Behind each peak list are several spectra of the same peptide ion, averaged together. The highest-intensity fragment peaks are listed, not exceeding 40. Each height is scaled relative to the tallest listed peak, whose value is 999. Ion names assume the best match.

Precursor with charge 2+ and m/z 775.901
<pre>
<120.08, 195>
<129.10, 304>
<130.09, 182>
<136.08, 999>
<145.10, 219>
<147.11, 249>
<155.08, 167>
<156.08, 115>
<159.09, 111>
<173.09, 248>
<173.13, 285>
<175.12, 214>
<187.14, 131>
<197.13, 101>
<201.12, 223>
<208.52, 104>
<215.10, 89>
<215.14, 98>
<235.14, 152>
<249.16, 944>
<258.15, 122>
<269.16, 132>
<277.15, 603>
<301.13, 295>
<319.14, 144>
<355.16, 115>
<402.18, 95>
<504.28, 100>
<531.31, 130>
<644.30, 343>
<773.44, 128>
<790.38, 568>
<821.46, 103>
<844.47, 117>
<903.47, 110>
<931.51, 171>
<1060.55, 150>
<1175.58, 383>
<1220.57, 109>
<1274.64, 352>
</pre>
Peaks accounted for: y1 = 147.11, y5 = 531.31, y7 = 773.44, y8 = 844.47, y9 = 931.51, y10 = 1060.55, y11 = 1175.58, y12 = 1274.64, b2 = 277.15, b11 = 1220.57, y1-H2O = 129.10, y1-NH3 = 130.09, a2 = 249.16, internal VD = 215.10, imm. Y = 136.08
Peptide matches:
1. IYVDESAEIAEALK, probability 99%
Mods: none | Intensity explained: 52% | Backbone bonds with an ion: 9 of 13

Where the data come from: Species sampled: Escherichia coli. The peptide ions were fragmented by HCD.